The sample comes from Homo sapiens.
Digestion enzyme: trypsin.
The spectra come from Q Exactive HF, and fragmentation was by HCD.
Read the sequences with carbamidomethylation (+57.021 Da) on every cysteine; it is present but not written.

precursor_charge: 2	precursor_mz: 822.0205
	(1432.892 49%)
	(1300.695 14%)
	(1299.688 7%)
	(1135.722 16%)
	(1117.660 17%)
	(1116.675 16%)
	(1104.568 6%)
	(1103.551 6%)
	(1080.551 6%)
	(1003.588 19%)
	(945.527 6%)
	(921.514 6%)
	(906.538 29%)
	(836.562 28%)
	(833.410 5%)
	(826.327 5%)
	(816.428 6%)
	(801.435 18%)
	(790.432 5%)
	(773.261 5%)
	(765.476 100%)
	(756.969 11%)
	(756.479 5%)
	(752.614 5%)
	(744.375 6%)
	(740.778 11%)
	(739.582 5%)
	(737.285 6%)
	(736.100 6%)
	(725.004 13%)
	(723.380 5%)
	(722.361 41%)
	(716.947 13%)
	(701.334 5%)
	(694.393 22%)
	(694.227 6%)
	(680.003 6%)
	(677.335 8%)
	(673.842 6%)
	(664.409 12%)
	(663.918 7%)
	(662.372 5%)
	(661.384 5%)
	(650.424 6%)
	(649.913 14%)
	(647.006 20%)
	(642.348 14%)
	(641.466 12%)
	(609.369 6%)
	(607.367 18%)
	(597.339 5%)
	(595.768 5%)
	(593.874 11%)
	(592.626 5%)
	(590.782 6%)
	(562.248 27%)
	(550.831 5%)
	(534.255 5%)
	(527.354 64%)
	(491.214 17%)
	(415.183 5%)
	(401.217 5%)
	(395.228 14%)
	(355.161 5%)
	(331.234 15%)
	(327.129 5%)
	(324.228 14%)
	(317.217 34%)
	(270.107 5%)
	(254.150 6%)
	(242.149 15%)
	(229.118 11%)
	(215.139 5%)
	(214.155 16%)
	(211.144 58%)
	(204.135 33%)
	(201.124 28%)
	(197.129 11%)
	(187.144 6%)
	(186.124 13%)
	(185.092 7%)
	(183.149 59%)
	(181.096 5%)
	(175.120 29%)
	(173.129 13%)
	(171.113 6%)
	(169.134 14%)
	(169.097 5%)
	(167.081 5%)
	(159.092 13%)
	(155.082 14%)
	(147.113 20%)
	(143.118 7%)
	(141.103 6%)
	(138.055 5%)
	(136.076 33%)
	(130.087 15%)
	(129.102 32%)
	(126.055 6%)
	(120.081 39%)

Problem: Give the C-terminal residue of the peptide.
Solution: K = lysine.

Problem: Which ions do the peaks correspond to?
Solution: 129.10 y1-H2O | 130.09 y1-NH3 | 143.12 int LG-CO | 147.11 y1 | 167.08 int PS-H2O | 169.13 int PV-CO | 171.11 int LG | 173.13 int SL-CO | 183.15 a2 | 185.09 int PS | 186.12 y2-H2O | 197.13 int PV | 201.12 int SL | 204.14 y2 | 211.14 b2 | 317.22 y3 | 324.23 int LPL | 395.23 b4 | 527.35 y5 | 597.34 int PSLGNK | 607.37 b12²⁺ | 663.92 b13²⁺ | 716.95 y14²⁺ | 756.48 y15-H2O²⁺ | 756.97 y15-NH3²⁺ | 765.48 y15²⁺ | 836.56 y8 | 1003.59 b10 | 1116.68 b11 | 1135.72 y11 | 1432.89 y14

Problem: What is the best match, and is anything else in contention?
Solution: LPPSLGNKPVLPLIGK, 99%

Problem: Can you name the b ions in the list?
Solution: b2, b4, b10, b11, b12 and b13.

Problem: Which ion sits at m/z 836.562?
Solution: The peak at m/z 836.562 is y8: the last 8 residues (PVLPLIGK), charge 1+.

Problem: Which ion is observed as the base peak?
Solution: Peak at m/z 765.476, assigned y15²⁺: the last 15 residues (PPSLGNKPVLPLIGK), charge 2+.